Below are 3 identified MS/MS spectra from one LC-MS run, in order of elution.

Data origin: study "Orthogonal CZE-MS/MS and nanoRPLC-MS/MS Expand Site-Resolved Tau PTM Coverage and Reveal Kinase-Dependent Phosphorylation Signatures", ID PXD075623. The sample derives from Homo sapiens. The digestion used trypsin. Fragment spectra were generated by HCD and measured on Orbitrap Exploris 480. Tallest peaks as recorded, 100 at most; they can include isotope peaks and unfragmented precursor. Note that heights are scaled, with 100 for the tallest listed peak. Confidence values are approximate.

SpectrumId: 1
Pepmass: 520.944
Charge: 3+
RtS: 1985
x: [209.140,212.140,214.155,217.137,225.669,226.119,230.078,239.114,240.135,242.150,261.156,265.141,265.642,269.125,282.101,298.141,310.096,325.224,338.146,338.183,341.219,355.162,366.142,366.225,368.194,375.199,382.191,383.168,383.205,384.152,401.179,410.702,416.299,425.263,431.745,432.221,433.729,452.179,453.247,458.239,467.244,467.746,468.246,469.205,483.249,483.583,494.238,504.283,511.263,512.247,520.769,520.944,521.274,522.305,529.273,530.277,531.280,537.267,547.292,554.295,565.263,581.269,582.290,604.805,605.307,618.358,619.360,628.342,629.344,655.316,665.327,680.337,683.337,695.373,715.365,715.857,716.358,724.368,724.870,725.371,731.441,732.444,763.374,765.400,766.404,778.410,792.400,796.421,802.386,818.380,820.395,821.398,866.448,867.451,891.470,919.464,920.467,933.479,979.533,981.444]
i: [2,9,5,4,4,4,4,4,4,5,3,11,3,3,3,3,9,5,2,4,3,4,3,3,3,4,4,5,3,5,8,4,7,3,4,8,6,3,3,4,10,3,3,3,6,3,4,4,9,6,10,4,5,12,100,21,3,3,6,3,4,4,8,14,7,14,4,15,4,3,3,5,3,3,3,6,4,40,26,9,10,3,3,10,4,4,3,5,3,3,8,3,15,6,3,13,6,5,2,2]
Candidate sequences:
- IGS[-18.0106]LDNITHVPGGGNK | 0.85
Marked peaks:
212.140 → a3
230.078 → int DN
239.114 → int TH
240.135 → b3
261.156 → y2
265.141 → y6^2
265.642 → y6^2 13C
269.125 → int PGGG
298.141 → int S[-18.0106]LD
338.183 → int THV
355.162 → int GS[-18.0106]LD
375.199 → y4
383.168 → int PGGGN
383.205 → y8^2
432.221 → y5
433.729 → y9^2
458.239 → b9-H2O^2
467.244 → b9^2
467.746 → b9^2 13C
468.246 → b9^2 13C2
483.249 → y15^3
483.583 → y15^3 13C
512.247 → y6-NH3
520.944 → precursor^3
521.274 → precursor^3 13C
529.273 → y6
530.277 → y6 13C
531.280 → y6 13C2
547.292 → y11^2
554.295 → a6
565.263 → b6-NH3
582.290 → b6
604.805 → y12^2
605.307 → y12^2 13C
628.342 → y7
629.344 → y7 13C
695.373 → b7
715.365 → y15-H2O^2
715.857 → y15-NH3^2
716.358 → y15-NH3^2 13C
724.368 → y15^2
724.870 → y15^2 13C
725.371 → y15^2 13C2
765.400 → y8
766.404 → y8 13C
778.410 → b8-H2O
796.421 → b8
866.448 → y9
867.451 → y9 13C
933.479 → b9
979.533 → y10

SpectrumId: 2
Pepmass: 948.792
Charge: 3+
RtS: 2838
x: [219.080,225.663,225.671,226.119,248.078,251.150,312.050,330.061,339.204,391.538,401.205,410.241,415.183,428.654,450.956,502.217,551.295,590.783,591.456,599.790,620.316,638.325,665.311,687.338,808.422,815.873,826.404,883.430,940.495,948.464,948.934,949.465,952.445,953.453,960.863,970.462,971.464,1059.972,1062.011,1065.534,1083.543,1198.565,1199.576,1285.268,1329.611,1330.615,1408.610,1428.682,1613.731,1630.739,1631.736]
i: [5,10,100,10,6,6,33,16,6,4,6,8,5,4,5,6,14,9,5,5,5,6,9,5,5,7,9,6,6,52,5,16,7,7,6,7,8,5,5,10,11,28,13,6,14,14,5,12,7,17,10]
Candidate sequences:
- HLSNVSSTGSIDMVDSPQLATLADEVSA | 0.90
Marked peaks:
226.119 → int PQ
251.150 → b2
339.204 → int PQL
401.205 → int TLAD
410.241 → int PQLA
415.183 → int ADEV
502.217 → y5-H2O
551.295 → b5
590.783 → b12-H2O^2
599.790 → b12^2
620.316 → b6-H2O
638.325 → b6
665.311 → b13^2
815.873 → b16^2
826.404 → b8
883.430 → b9
952.445 → b10-H2O
953.453 → b10-H2O 13C
970.462 → b10
971.464 → b10 13C
1062.011 → b21-H2O^2
1065.534 → b11-H2O
1083.543 → b11
1198.565 → b12
1199.576 → b12 13C
1329.611 → b13
1330.615 → b13 13C
1428.682 → b14
1630.739 → b16
1631.736 → b16 13C

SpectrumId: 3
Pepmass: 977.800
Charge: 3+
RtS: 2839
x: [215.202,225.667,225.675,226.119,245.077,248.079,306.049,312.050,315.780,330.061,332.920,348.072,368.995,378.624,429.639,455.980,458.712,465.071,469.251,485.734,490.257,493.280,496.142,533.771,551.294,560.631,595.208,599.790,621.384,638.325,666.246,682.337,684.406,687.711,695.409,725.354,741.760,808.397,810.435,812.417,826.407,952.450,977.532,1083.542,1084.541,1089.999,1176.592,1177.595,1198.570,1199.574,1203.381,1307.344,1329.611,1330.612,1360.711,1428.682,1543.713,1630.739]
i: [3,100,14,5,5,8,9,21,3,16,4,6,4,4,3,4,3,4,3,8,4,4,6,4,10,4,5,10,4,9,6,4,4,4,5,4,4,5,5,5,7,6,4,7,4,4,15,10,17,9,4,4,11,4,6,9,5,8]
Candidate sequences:
- HLSNVSSTGSIDMVDSPQLATLADEVSAS | 0.90
Marked peaks:
485.734 → b10^2
551.294 → b5
599.790 → b12^2
638.325 → b6
725.354 → b7
808.397 → b8-H2O
826.407 → b8
952.450 → b10-H2O
1083.542 → b11
1084.541 → b11 13C
1198.570 → b12
1199.574 → b12 13C
1329.611 → b13
1330.612 → b13 13C
1428.682 → b14
1543.713 → b15
1630.739 → b16